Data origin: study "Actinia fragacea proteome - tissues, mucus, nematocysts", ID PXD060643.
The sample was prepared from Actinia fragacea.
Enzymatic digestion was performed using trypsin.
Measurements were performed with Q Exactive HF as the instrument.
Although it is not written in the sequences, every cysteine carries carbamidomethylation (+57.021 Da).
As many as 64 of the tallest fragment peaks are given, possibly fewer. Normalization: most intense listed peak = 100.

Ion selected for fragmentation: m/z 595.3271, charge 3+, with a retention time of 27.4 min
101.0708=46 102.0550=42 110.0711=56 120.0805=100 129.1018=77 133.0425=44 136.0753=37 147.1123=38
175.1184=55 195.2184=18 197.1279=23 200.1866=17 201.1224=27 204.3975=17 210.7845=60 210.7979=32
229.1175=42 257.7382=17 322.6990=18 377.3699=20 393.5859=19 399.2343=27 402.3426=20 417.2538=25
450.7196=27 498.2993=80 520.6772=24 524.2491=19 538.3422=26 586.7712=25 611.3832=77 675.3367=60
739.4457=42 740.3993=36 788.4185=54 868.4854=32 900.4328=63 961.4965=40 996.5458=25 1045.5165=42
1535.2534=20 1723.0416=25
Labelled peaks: {"y1 +R": 175.1184, "y3 +NK": 417.2538, "y5 +EE": 675.3367, "y6 +L": 788.4185, "y8 +EQ": 1045.5165, "b3 +RIE": 399.2343, "b4 +V": 498.2993, "b5 +L": 611.3832, "b6 +Q": 739.4457, "b7 +E": 868.4854, "b8 +Q": 996.5458, "Imm-Q": 101.0708, "Imm-E": 102.0550}
Ranked matches:
1. RIEVLQEQLEENKR (prob. 0.99)
Modifications: none; Bond coverage: 9 of 13; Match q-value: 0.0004